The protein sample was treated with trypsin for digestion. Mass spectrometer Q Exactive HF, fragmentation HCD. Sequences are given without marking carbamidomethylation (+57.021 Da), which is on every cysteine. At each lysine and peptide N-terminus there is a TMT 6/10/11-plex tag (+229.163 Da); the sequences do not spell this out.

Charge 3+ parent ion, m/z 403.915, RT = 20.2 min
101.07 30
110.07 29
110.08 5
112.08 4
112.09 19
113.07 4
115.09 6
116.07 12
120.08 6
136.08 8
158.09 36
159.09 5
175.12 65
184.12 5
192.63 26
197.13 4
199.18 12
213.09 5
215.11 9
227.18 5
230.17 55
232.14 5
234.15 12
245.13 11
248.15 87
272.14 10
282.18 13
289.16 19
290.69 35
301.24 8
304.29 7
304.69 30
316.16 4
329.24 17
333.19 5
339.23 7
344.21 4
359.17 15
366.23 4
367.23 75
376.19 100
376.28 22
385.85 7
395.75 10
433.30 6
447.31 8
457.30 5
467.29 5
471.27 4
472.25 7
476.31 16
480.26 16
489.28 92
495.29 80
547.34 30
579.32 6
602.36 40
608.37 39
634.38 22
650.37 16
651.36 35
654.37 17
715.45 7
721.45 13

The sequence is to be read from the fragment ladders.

A neutral mass of 1208.723 Da follows from the precursor at m/z 403.915 with charge 3+.

y series (read from the C-terminus; start 19.018, water plus a proton):
y1 175.12: +156.10 = R
y2 232.14: +57.02 = G
y3 289.16: +57.02 = G
y4 376.19: +87.03 = S
y5 489.28: +113.09 = L/I
y6 602.36: +113.08 = L/I
y7 715.45: +113.09 = L/I
Delta (MH+ - last y): 494.28 = possibly H + Q, after taking off the terminal +229.16 (order not shown)

b series, read from the N-terminus, beginning at a proton (1.007):
b1 367.23: +366.22 = H with the terminal +229.16
b2 495.29: +128.06 = Q
b3 608.37: +113.08 = L/I
b4 721.45: +113.08 = L/I

The peptide matched here is HQLLISGGR; its mass is calculated as 1208.719 Da. The mass differences alone cannot distinguish L from I.

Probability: 99%
Marked peaks:
  376.19 y4
  489.28 y5
  248.15 b2++
  495.29 b2
  367.23 b1
  175.12 y1
  230.17 intact tag
  602.36 y6
  608.37 b3
  158.09 y1-NH3
  304.69 b3++
  101.07 imm Q
  110.07 imm H
  289.16 y3
  112.09 imm R-NH3
  359.17 y4-NH3
  721.45 b4
  199.18 internal LL-CO
  272.14 y3-NH3
  215.11 y2-NH3
  339.23 a1
  715.45 y7
  472.25 y5-NH3
  232.14 y2
  227.18 internal LL
  467.29 a2
  184.12 b1++
  471.27 y5-H2O